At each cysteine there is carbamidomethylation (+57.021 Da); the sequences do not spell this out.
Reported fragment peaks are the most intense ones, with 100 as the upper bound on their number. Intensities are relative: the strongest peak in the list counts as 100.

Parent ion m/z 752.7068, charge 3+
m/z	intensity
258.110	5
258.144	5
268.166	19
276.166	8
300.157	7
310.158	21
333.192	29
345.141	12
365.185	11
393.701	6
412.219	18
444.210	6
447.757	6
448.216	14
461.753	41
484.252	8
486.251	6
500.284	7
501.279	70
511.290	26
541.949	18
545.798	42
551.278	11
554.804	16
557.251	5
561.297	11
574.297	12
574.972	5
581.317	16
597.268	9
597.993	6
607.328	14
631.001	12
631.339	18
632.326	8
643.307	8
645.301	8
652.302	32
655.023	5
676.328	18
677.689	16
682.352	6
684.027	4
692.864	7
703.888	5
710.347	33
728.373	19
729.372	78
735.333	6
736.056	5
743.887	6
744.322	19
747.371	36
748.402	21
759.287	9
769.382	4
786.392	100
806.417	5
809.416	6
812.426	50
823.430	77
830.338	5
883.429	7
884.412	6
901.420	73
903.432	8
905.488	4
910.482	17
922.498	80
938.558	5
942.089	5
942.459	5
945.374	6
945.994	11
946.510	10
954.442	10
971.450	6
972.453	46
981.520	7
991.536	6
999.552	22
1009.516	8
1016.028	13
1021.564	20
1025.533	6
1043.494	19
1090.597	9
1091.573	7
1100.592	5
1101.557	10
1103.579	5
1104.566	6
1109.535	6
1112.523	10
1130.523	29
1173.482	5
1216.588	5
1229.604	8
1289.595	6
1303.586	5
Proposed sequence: GAAQMDGAILVVSAADGPMPQTR
Confidence in the match: 90%
Precursor error: -2.3 ppm; Matched intensity: 32%; Precursor neutral mass: 2255.099 Da; Cleavage: one end was not made by the enzyme; Order not shown by the fragments: G1-V11, P20-Q21, T22-R23
Ions assigned:
786.392	y7+
729.372	y6+
901.420	y8+
501.279	y4+
972.453	y9+
1130.523	y11+
1043.494	y10+
345.141	SAAD internal
365.185	y6++
954.442	y9-H2O+
1112.523	y11-H2O+
484.252	y4-NH3+
1229.604	y12+
276.166	y2+
632.326	y5+
1009.516	b11-H2O+
393.701	y7++
258.110	AAD internal
258.144	VSA internal
557.251	y11-NH3++

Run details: The sample comes from Myxococcus xanthus. Recorded for this sample: material: cells; treatment: biotin 100 µM and cephalexin 35 µg/ml; time: 4 h; medium: 1% CTT liquid medium; extract: streptavidin enrichment of biotinylated proteins, on-bead tryptic digest. Protease for the digest: trypsin. Fragmentation: HCD; instrument: Orbitrap Exploris 480.